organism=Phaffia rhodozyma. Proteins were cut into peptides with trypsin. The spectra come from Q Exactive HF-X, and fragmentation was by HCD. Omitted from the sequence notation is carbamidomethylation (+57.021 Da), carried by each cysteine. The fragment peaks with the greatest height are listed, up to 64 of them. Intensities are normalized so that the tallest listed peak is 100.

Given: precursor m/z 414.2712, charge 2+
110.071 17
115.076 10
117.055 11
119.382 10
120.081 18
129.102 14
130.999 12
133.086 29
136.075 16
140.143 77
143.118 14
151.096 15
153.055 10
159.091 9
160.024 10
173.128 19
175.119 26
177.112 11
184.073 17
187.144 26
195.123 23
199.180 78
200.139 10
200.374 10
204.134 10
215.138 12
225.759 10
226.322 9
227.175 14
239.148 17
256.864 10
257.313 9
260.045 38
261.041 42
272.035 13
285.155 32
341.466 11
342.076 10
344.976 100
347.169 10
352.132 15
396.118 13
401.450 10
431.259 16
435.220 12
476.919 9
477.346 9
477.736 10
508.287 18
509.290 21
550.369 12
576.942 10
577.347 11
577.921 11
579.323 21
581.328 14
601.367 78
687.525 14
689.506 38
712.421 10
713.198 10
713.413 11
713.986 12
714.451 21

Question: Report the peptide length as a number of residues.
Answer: Residue count: 8.

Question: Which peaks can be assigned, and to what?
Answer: 204.134 [y2], 431.259 [y4], 601.367 [y6], 714.451 [y7], 227.175 [b2], 129.102 [y1-H2O], 199.180 [a2]

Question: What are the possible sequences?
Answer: LLGINLGK
Confidence: 0.90

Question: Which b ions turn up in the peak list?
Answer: b2.

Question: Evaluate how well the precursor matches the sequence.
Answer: Calculation gives m/z 414.2711, hence an error of +0.3 ppm.